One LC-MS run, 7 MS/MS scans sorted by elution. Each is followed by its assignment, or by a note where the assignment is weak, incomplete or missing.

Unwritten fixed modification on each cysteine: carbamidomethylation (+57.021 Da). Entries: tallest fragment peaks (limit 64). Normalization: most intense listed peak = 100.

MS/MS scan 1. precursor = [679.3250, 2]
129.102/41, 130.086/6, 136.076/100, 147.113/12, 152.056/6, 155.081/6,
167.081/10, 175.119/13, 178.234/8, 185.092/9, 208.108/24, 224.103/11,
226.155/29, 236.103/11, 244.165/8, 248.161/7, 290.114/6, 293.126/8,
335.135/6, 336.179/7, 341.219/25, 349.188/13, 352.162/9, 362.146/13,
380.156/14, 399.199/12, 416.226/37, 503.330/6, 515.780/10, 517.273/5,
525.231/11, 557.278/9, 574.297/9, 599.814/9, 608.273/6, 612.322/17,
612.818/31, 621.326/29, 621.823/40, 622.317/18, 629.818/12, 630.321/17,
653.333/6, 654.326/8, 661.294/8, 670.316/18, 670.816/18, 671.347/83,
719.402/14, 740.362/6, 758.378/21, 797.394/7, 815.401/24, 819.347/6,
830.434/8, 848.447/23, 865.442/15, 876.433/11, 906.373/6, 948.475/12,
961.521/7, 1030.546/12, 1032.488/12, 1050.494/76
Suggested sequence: QTS[Phospho]IETDRVTK
Confidence in the match: very likely, 90%
Could also be: QT[Phospho]SIETDRVTK [long shot, 10%]
Localization is not certain.
Neutral mass: 1356.635 Da
Order taken from the database: Q1-S3, T6-D7, R8-V9
Peak labels for the first candidate:
* 129.102 = y1-H2O
* 848.447 = y7
* 670.816 = precursor-NH3++
* 670.316 = precursor-H2O++
* 719.402 = y6
* 147.113 = y1
* 1030.546 = y9-H3PO4
* 515.780 = y9-H3PO4++
* 557.278 = b10-H3PO4++
* 830.434 = y7-H2O
* 961.521 = y8
* 248.161 = y2
* 130.086 = y1-NH3
* 503.330 = y4

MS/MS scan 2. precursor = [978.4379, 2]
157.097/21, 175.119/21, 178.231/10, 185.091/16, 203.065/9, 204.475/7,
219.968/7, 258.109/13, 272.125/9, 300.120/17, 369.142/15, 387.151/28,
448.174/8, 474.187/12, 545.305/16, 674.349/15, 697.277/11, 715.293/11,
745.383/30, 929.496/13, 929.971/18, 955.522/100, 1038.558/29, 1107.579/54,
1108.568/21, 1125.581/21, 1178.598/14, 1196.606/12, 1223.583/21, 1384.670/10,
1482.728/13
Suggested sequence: SPSDSSTAST[Phospho]PIAEQIER
Confidence in the match: very likely, 95%
Could also be: nothing close
Neutral mass: 1954.861 Da
Order taken from the database: S1-P2, S6-T10, P11-I12, Q15-E17
Peak labels:
* 955.522 = y8
* 745.383 = y6
* 1038.558 = y9-H3PO4
* 387.151 = b4
* 157.097 = a2
* 1125.581 = y10-H3PO4
* 175.119 = y1
* 300.120 = PSD internal
* 185.091 = b2
* 545.305 = y4
* 674.349 = y5
* 369.142 = b4-H2O
* 258.109 = EQ internal
* 474.187 = b5
* 715.293 = b8-H2O
* 203.065 = SD internal
* 272.125 = b3

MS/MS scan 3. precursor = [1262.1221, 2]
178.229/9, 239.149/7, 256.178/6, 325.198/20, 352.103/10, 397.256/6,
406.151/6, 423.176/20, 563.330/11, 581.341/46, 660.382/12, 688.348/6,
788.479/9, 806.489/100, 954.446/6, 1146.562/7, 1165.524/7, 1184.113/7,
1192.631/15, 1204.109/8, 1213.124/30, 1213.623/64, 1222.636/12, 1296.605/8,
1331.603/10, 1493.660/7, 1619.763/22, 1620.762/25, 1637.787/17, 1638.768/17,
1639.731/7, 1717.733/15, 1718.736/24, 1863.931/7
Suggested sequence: VRS[Phospho]PPSYSTLYPSSDPKPSHLK
Confidence in the match: very likely, 85%
Could also be: nothing close
Neutral mass: 2522.230 Da
Order taken from the database: V1-R2, P4-Y11, P12-D15, P16-K17, P18-S19, H20-K22
Peak labels:
* 806.489 = y7
* 1213.623 = precursor-H3PO4++ isotope
* 581.341 = y5
* 1213.124 = precursor-H3PO4++
* 1620.762 = b15-H3PO4 isotope
* 1718.736 = b15 isotope
* 1619.763 = b15-H3PO4
* 325.198 = b3-H3PO4
* 423.176 = b3
* 1717.733 = b15
* 1192.631 = y11
* 660.382 = PKPSHL internal
* 563.330 = y5-H2O
* 1331.603 = b11
* 788.479 = y7-H2O
* 239.149 = b2-NH3
* 397.256 = y3
* 406.151 = b3-NH3
* 256.178 = b2

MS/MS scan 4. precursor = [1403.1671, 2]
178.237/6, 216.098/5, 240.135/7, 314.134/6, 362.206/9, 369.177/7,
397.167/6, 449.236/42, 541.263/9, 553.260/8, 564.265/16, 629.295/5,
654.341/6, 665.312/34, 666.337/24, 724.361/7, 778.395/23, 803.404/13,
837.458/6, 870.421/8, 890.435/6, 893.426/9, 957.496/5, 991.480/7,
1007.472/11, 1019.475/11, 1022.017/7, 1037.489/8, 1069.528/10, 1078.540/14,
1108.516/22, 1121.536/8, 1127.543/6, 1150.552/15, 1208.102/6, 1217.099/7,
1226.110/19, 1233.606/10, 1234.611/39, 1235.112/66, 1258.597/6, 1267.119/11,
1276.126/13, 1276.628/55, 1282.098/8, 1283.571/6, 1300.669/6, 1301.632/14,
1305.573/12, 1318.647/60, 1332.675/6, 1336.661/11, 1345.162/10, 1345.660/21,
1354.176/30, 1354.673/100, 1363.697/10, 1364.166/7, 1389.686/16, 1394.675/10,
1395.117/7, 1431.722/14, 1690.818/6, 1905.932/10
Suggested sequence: VGT[Phospho]PTDIHSEKELPITNDITDSSQK
Confidence in the match: very likely, 95%
Could also be: nothing close
Neutral mass: 2804.320 Da
Order taken from the database: V1-T3, P4-E12, P14-I15, S23-K25
Peak labels:
* 1235.112 = y22++ isotope
* 1318.647 = y12
* 1276.628 = b12-H3PO4
* 449.236 = y4
* 1234.611 = y22++
* 665.312 = y6
* 1354.176 = precursor-H3PO4++
* 666.337 = b7-H3PO4
* 778.395 = y7
* 1108.516 = y10
* 1226.110 = y22-NH3++
* 564.265 = y5
* 1389.686 = b13-H3PO4
* 1301.632 = y12-NH3
* 1431.722 = y13
* 803.404 = b8-H3PO4
* 1276.126 = y23-H3PO4++
* 1007.472 = y9
* 1019.475 = b10-H3PO4
* 1394.675 = precursor-NH3++
* 1069.528 = y19-NH3++
* 893.426 = y8
* 362.206 = y3
* 541.263 = PITND internal
* 1121.536 = b20++
* 553.260 = b6-H3PO4
* 240.135 = b3-H3PO4
* 1022.017 = b19-H3PO4++
* 1217.099 = b23-H3PO4++
* 890.435 = b9-H3PO4
* 314.134 = PTD internal
* 216.098 = TN internal

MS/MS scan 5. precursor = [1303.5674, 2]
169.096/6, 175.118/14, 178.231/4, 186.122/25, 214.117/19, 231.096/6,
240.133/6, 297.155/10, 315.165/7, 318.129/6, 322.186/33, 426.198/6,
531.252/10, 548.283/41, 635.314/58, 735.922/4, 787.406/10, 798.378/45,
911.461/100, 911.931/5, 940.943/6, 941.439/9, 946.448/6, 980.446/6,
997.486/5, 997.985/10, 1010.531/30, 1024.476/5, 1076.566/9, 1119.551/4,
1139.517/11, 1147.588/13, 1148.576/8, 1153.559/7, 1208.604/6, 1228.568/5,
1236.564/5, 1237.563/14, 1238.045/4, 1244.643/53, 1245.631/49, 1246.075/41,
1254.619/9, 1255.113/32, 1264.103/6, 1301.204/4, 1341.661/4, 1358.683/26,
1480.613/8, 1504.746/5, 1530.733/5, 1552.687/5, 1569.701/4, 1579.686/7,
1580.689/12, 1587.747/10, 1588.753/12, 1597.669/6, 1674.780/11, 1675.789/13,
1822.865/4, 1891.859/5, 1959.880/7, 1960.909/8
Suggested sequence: NVTESS[Phospho]SFSGGDNPHVLYSPEFR
Confidence in the match: toss-up, 40%
Could also be: NVTES[Phospho]SSFSGGDNPHVLYSPEFR [long shot, 30%]; NVTESSS[Phospho]FSGGDNPHVLYSPEFR [long shot, 20%]
Localization is not certain.
Neutral mass: 2605.120 Da
Peak labels for the first candidate:
* 911.461 = y7
* 635.314 = y5
* 1244.643 = y10
* 798.378 = y6
* 548.283 = y4
* 322.186 = y2
* 1010.531 = y8
* 1358.683 = y11
* 186.122 = a2
* 214.117 = b2
* 175.118 = y1
* 1675.789 = y15 isotope
* 1147.588 = y9
* 1588.753 = y14 isotope
* 1674.780 = y15
* 531.252 = y4-NH3
* 297.155 = b3-H2O
* 1587.747 = y14
* 315.165 = b3
* 426.198 = b4-H2O
* 1597.669 = b16-H3PO4
* 231.096 = TE internal
* 318.129 = TES internal
* 1530.733 = y13
* 1891.859 = y17-NH3
* 1341.661 = y11-NH3

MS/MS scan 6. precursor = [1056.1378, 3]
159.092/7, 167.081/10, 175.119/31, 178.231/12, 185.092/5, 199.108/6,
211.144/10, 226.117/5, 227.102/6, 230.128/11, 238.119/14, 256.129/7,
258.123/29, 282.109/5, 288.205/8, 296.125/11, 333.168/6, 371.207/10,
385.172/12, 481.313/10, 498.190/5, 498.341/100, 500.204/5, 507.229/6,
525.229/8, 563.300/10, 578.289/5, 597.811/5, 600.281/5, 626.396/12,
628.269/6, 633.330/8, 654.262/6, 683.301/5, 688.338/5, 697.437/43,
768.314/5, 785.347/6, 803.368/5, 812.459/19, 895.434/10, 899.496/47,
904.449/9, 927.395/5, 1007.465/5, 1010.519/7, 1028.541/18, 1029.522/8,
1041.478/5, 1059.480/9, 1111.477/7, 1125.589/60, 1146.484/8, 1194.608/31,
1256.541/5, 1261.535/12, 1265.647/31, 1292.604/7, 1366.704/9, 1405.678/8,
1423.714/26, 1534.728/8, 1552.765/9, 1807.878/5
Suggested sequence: WALSTEDANASDPSAEGTAS[Phospho]PESDAQPLIR
Confidence in the match: near certain, 99%
Could also be: nothing close
Neutral mass: 3165.392 Da
Order taken from the database: W1-A2, S4-E6, A8-A10, S11-D12, P13-A19, P27-L28
Peak labels:
* 498.341 = y4
* 1125.589 = y10
* 899.496 = y8
* 697.437 = y6
* 175.119 = y1
* 1194.608 = y11-H3PO4
* 1265.647 = y12-H3PO4
* 258.123 = b2
* 1423.714 = y14-H3PO4
* 812.459 = y7
* 1028.541 = y9
* 238.119 = PSA-H2O internal
* 1261.535 = b12
* 385.172 = PSAE internal
* 626.396 = y5
* 230.128 = a2
* 481.313 = y4-NH3
* 371.207 = b3
* 211.144 = PL internal
* 563.300 = y10++
* 167.081 = PS-H2O internal
* 904.449 = y18-H3PO4++
* 1552.765 = y15-H3PO4
* 1366.704 = y13-H3PO4
* 1059.480 = b10
* 633.330 = y12-H3PO4++
* 288.205 = y2
* 1010.519 = y9-H2O
* 1292.604 = y11
* 256.129 = PSA internal
* 159.092 = immonium W
* 227.102 = PE internal
* 199.108 = PE-CO internal
* 785.347 = b7-H2O
* 1807.878 = y18-H3PO4
* 597.811 = y11-H3PO4++
* 1041.478 = b10-H2O
* 803.368 = b7
* 226.117 = QP internal
* 185.092 = PS internal
* 688.338 = b6

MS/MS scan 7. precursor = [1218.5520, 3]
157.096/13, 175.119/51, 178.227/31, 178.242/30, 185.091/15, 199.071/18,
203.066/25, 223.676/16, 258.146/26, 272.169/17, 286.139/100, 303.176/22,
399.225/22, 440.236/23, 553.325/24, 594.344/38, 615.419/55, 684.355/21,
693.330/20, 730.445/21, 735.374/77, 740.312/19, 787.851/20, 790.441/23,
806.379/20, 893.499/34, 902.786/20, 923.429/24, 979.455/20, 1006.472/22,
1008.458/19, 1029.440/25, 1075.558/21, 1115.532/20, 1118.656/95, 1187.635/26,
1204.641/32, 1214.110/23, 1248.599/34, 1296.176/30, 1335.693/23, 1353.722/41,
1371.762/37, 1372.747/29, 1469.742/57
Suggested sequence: DSVDSGSTTPNS[Phospho]PVSESALCIPSS[Phospho]PKYDTLIIR
Confidence in the match: long shot, 25%
Could also be: DSVDS[Phospho]GSTTPNSPVSESALCIPSS[Phospho]PKYDTLIIR [long shot, 20%]; DSVDSGSTT[Phospho]PNSPVSESALCIPSS[Phospho]PKYDTLIIR [long shot, 15%]; DSVDSGS[Phospho]TTPNSPVSESALCIPSS[Phospho]PKYDTLIIR [long shot, 5%]
Localization is not certain.
Neutral mass: 3652.634 Da
Peak labels for the first candidate:
* 1118.656 = y9
* 735.374 = y12++
* 1469.742 = y12
* 615.419 = y5
* 175.119 = y1
* 594.344 = y10-H3PO4++
* 1371.762 = y12-H3PO4
* 203.066 = b2
* 730.445 = y6

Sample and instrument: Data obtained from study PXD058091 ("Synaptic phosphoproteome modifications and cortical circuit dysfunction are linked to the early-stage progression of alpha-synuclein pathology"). The sample material stems from Mus musculus. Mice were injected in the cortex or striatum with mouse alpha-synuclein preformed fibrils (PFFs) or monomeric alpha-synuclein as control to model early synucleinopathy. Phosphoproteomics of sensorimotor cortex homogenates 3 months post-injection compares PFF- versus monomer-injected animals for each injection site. The sample: strain: C57; material: sensorimotor cortex homogenate; treatment: alpha-synuclein preformed fibrils; time: 3 months post-injection; extract: phosphopeptide enrichment (PolyMAC). enzyme=trypsin. These are HCD spectra acquired on Orbitrap Fusion Lumos.